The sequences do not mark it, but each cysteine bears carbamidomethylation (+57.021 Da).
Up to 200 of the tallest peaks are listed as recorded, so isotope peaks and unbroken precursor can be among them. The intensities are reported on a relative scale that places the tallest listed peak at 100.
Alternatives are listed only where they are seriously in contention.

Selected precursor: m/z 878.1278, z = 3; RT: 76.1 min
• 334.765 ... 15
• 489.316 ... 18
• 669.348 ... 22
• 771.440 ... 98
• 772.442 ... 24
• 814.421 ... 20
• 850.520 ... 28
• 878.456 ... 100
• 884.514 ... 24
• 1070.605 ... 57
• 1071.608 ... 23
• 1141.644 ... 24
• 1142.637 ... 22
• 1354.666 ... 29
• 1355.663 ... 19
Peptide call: RPVVAVLDTGCGEHAWLPADIVTR
Conf.: strong, 90%
Competing matches: none close
Mods: only the fixed ones; Formula: C116H186N34O34S; Monoisotopic mass: 2631.3591 Da; Precursor error: +0.9 ppm; Share of listed intensity explained: 49%; Bonds covered: 4 of 23; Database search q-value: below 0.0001; Observed mass: 2631.362 Da
Interpreted peaks: 771.440 = y7, 1070.605 = y9, 1141.644 = y10, 850.520 = b8, 772.442 = y7 M+1, 1071.608 = y9 M+1

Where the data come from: The sample under study is from Microbacterium sp. Digestion enzyme: trypsin. Acquisition instrument: Q Exactive HF.